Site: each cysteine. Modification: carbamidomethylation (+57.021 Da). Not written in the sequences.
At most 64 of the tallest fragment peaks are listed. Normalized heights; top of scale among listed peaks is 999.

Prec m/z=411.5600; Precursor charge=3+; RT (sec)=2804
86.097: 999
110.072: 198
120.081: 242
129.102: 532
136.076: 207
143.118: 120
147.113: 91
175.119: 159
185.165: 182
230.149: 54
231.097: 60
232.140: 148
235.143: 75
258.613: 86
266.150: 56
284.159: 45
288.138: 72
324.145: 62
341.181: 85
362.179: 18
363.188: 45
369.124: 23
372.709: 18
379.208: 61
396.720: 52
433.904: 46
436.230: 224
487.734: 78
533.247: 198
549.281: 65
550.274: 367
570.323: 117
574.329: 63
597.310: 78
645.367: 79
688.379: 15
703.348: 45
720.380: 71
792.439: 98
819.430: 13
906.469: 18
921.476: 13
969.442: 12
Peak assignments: 86.097: imm. L/I; 120.081: imm. F; 175.119: y1; 230.149: b2; 232.140: y2; 266.150: internal-PSV-18; 284.159: internal-PSV; 341.181: internal-PSVG; 362.179: y3-17; 379.208: y3; 436.230: y4; 533.247: y5-17; 550.274: y5; 570.323: b6; 703.348: y7-17; 720.380: y7; 906.469: y9
Candidate: TKPSVGINGFGR
How sure: 90%
Chemical formula: C54H89N17O16
Explained intensity: 55%
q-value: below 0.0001
Species: Caenorhabditis elegans
Neutral mass: 1231.658 Da

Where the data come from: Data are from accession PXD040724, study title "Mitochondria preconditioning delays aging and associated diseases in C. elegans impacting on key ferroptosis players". Taxonomy: Caenorhabditis elegans. The study asks whether mild iron depletion, through frataxin silencing or the iron chelator bipyridine, protects C. elegans against hypoxia-, age- and proteotoxicity-induced neuromuscular decline, possibly by counteracting ferroptosis. Proteomics of worm lysates was used to examine the mechanism. About 4000 worms per sample lysed with a TissueLyser II, in-solution tryptic digestion, micro-SPE clean-up, LC-MS/MS on a Q Exactive. Experimental condition: material: whole worms; extract: tryptic digest of worm lysate. The proteins underwent trypsin digestion. Instrument | Q Exactive.